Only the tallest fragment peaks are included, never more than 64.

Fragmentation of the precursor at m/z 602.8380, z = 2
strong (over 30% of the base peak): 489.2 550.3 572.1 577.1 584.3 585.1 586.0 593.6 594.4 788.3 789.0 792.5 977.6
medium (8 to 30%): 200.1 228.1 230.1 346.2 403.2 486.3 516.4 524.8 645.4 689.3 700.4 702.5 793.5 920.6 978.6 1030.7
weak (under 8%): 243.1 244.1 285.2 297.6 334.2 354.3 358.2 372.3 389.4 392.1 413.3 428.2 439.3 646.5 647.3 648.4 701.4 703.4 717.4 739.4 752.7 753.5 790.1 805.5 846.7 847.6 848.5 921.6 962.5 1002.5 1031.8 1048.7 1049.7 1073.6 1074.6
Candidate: (cam)-VAGKFELLDR
ID confidence: 0.80
What each peak is: y3 at 403.2 | y4 at 516.4 | y5 at 645.4 | y6 at 792.5 | y7 at 920.6 | y8 at 977.6 | y8²⁺ at 489.2 | y9 at 1048.7 | y9²⁺ at 524.8 | b2 at 228.1 | b3 at 285.2 | b4 at 413.3 | b6 at 689.3 | b9 at 1030.7 | a2 at 200.1 | precursor-H2O²⁺ at 593.6 | y5 13C at 646.5 | y6 13C at 793.5 | y7 13C at 921.6 | y8 13C at 978.6 | b9 13C at 1031.8 | y9 13C at 1049.7

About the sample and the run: Organism(s): Saccharomyces cerevisiae. Recorded for this sample: material: Snf2-GFP affinity purification; extract: GFP nanobody pull-down, in-gel trypsin digest. The digestion used trypsin. Instrument: Orbitrap Fusion. MS2 resolution: low (0.5 m/z tolerance).